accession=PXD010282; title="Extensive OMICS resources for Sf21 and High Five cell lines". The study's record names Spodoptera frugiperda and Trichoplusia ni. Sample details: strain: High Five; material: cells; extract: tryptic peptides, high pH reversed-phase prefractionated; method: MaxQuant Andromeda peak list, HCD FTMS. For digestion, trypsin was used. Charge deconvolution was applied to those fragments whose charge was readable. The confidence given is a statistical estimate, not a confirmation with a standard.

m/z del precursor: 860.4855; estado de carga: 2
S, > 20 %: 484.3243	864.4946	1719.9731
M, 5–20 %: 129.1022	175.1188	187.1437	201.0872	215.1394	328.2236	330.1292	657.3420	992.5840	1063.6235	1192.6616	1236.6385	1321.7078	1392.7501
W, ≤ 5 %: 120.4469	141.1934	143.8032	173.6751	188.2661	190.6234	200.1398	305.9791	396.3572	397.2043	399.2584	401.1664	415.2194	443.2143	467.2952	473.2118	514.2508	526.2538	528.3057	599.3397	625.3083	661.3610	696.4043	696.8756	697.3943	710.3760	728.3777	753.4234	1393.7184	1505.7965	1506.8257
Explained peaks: 175.1188 (y1+); 187.1437 (a2+); 200.1398 (internal-AK); 201.0872 (internal-AE); 215.1394 (b2+); 328.2236 (b3+); 330.1292 (internal-AEE); 399.2584 (b4+); 401.1664 (internal-AEEA); 443.2143 (internal-IAEE); 467.2952 (y4-NH3+); 484.3243 (y4+); 528.3057 (b5+); 599.3397 (y5+); 657.3420 (b6+); 661.3610 (y12++); 696.4043 (y6+); 696.8756 (y13++); 710.3760 (b7-H2O+); 728.3777 (b7+); 753.4234 (y14++); 864.4946 (y8+); 992.5840 (y9+); 1063.6235 (y10+); 1192.6616 (y11+); 1236.6385 (b12+); 1321.7078 (y12+); 1392.7501 (y13+)
Assignment: TLIAEEAKPAPDPLVR 0.99
Modified residues: none
Chemical formula: C77H130N20O24